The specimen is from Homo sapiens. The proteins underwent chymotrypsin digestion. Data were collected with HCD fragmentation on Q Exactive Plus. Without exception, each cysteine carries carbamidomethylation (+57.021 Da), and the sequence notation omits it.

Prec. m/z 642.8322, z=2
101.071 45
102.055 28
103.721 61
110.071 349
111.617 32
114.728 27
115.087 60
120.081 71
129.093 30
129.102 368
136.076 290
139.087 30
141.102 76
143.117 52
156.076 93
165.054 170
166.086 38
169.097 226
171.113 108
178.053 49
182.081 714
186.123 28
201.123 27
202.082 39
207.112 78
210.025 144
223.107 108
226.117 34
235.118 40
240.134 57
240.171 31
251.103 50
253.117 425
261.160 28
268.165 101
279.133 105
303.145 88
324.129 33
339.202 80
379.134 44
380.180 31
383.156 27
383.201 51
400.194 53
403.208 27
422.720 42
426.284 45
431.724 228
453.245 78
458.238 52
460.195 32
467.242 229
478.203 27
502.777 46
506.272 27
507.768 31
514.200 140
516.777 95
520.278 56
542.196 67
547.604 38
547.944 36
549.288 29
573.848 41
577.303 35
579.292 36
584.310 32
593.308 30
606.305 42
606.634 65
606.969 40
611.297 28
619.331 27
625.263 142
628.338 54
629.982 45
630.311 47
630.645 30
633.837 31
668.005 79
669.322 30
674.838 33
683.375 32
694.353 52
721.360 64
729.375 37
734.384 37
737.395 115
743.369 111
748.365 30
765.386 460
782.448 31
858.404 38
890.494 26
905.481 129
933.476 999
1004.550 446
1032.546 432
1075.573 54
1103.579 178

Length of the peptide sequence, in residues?
12 amino acid residues.

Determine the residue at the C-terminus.
Tyrosine, written Y.

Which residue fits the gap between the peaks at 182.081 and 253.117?
Difference 71.036, in line with alanine (A) (residue mass 71.037).

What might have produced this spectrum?
1) SYVRSTAPAVAY (99%)

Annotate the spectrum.
182.081: y1; 253.117: y2; 520.278: y5; 251.103: b2; 506.272: b4; 593.308: b5; 694.353: b6; 765.386: b7; 383.201: b7++; 431.724: b8++; 933.476: b9; 467.242: b9++; 1032.546: b10; 516.777: b10++; 1103.579: b11; 748.365: b7-NH3; 422.720: b8-H2O++; 458.238: b9-H2O++; 507.768: b10-H2O++; 223.107: a2; 737.395: a7; 905.481: a9; 1004.550: a10; 141.102: internal AP-CO; 143.117: internal AV-CO; 169.097: internal AP; 171.113: internal AV; 240.134: internal APA; 268.165: internal PAV; 339.202: internal APAV; 136.076: immonium Y

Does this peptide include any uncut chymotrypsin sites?
n = 1; after Y2.

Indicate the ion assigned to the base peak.
m/z 933.476 is b9: the first 9 residues (SYVRSTAPA), charge 1+.

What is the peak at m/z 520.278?
You are looking at y5 at m/z 520.278, which corresponds to the last 5 residues (PAVAY), charge 1+.

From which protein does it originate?
Zinc finger RNA-binding protein (ZFR, Q96KR1), residues 144 to 155.